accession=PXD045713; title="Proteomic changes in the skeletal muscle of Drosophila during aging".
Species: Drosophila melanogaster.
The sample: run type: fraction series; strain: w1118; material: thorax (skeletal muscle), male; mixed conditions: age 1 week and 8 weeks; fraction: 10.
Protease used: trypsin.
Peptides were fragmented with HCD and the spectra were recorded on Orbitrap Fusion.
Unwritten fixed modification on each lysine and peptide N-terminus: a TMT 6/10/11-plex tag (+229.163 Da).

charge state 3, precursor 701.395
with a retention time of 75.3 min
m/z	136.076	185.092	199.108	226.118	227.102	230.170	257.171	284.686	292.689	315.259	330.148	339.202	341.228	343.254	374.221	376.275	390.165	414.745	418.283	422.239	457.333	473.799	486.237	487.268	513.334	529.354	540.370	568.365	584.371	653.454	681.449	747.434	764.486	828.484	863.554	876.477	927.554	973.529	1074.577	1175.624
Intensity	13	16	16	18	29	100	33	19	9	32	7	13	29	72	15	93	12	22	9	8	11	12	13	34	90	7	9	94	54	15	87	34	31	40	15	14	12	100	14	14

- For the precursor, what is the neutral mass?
  A neutral mass of 2101.163 Da follows from (m/z − 1.00728) × 3.

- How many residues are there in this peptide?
  Length: 14 residues.

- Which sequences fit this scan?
  IPQLM(+15.99)VTTPEYAHK
Confidence in the match: 0.99

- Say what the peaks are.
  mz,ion
136.076,immonium Y
199.108,internal TP
226.118,internal PQ
227.102,internal PE
230.170,intact tag
257.171,y_2(2+)
292.689,y_3(2+)
315.259,a_1
339.202,internal PQL
343.254,b_1
374.221,y_4(2+)
376.275,y_1
390.165,internal PEY
486.237,internal PQLM(+15.99)
487.268,y_6(2+)
513.334,y_2
540.370,a_3
568.365,b_3
584.371,y_3
653.454,a_4
681.449,b_4
747.434,y_4
764.486,b_5-64
828.484,b_5
863.554,b_6-64
876.477,y_5
927.554,b_6
973.529,y_6
1074.577,y_7
1175.624,y_8

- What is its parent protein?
  Probable cytochrome P450 28d1 (Cyp28d1, Q9VMT5), residues 81 to 94.